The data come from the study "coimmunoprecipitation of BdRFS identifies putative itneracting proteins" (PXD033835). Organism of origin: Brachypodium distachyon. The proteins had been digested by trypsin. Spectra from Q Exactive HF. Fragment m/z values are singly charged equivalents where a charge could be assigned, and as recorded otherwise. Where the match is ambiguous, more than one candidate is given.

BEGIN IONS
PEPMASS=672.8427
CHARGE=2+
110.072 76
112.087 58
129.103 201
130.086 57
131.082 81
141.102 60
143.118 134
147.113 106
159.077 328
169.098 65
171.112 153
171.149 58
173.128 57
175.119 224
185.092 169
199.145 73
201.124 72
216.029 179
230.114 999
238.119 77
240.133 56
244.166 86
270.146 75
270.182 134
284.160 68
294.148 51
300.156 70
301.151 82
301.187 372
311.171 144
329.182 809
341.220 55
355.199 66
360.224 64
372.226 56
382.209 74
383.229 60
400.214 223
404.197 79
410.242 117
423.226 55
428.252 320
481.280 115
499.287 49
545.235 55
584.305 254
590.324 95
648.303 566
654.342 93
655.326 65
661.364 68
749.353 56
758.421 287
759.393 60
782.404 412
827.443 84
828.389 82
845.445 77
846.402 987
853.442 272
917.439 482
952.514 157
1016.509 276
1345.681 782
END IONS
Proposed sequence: SAAVVAPTPEQM[Oxidation]K [confident]
Chemical formula: C57H97N15O20S; Monoisotopic mass: 1343.6755 Da; Mass error: -3.5 ppm; Explained intensity: 70%; Bond coverage: 9 of 12; Protein's organism: Brachypodium distachyon; Neutral mass: 1343.671 Da
Annotated peaks: 129.103 -> y1-H2O | 130.086 -> y1-NH3 | 131.082 -> a2 | 141.102 -> internal-AP-CO | 143.118 -> internal-AV-CO | 147.113 -> y1 | 159.077 -> b2 | 169.098 -> internal-AP | 171.112 -> internal-AV | 171.149 -> internal-VV-CO | 199.145 -> internal-VV | 230.114 -> b3 | 270.146 -> internal-APT | 270.182 -> internal-AVV | 294.148 -> y2 | 301.187 -> a4 | 311.171 -> b4-H2O | 329.182 -> b4 | 341.220 -> internal-AAVV | 404.197 -> y3-H2O | 410.242 -> b5-H2O | 428.252 -> b5 | 481.280 -> b6-H2O | 499.287 -> b6 | 584.305 -> y5-CH4SO | 648.303 -> y5 | 749.353 -> y6 | 782.404 -> y7-CH4SO | 828.389 -> y7-H2O | 846.402 -> y7 | 853.442 -> y8-CH4SO | 917.439 -> y8 | 952.514 -> y9-CH4SO | 1016.509 -> y9